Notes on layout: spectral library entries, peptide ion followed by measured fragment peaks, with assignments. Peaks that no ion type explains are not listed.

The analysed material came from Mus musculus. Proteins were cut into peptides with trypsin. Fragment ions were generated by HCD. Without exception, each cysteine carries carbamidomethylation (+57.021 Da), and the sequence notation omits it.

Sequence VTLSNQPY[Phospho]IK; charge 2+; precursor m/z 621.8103
600.280(100.0) y4 / 341.090(72.7) int PY[Phospho] / 173.129(51.9) a2 / 201.124(37.3) b2
183.113(37.0) b2-18 / 187.144(32.4) int TL-28 / 454.174(26.0) int PY[Phospho]I / 313.095(19.7) int PY[Phospho]-28
711.312(18.6) y5-17 / 129.103(17.1) y1-18 / 503.228(12.7) y3 / 147.113(12.2) y1
216.042(11.1) Imm-Y(ph) / 101.072(10.9) Imm-Q / 929.411(10.9) y7 / 296.197(10.0) b3-18
215.139(9.2) int TL / 260.197(9.0) y2 / 202.082(8.5) int SN / 130.086(8.0) y1-17
330.141(6.2) int SNQ / 136.076(5.3) Imm-Y / 842.380(4.9) y6 / 243.109(4.3) int NQ
197.129(4.3) int TL-18 / 302.171(4.0) int TLS / 1042.497(3.9) y8 / 582.269(3.7) y4-18
184.072(3.3) int SN-18 / 443.226(2.8) int LSNQ / 284.160(2.8) int TLS-18 / 912.387(2.5) y7-17
226.119(2.4) int QP
Reliability: 99%

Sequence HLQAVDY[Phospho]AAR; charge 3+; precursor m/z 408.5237
110.072(100.0) Imm-H / 361.198(69.9) b3-18 / 251.150(60.4) b2 / 175.119(50.8) y1
216.042(41.6) Imm-Y(ph) / 675.250(36.7) y5 / 450.246(35.9) b4 / 223.156(32.5) a2
379.209(26.3) b3 / 560.223(23.5) y4 / 246.156(21.3) y2 / 359.064(18.7) int DY[Phospho]
158.093(17.1) y1-17 / 317.193(14.7) y3 / 229.130(14.6) y2-17 / 331.069(14.2) int DY[Phospho]-28
430.101(10.5) int DY[Phospho]A / 112.087(10.1) Imm-R-17 / 115.087(9.6) int AA-28 / 657.239(5.4) y5-18
362.182(5.3) b3-17 / 300.166(5.0) y3-17 / 242.150(4.9) int LQ / 143.082(4.7) int AA
315.074(4.4) int Y[Phospho]A / 658.224(4.2) y5-17 / 313.187(3.8) int LQA / 422.251(3.7) a4
233.140(3.4) b2-18 / 287.079(3.3) int Y[Phospho]A-28 / 157.109(3.0) y1-18 / 432.236(1.9) b4-18
Reliability: 99%

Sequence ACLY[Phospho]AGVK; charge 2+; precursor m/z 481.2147
147.113(100.0) y1 / 129.102(97.9) y1-18 / 216.042(83.4) Imm-Y(ph) / 130.086(69.8) y1-17
374.240(68.3) y4 / 617.270(65.7) y5 / 232.075(58.5) b2 / 133.043(51.1) Imm-C(cam)
204.080(50.2) a2 / 372.095(46.8) int Y[Phospho]AG / 303.203(45.3) y3 / 485.179(44.8) int LY[Phospho]AG
730.353(39.4) y6 / 428.158(30.2) int LY[Phospho]A / 246.181(20.6) y2 / 517.152(9.2) int CLY[Phospho]
228.171(6.9) y2-18 / 588.189(6.5) b4
Reliability: 99%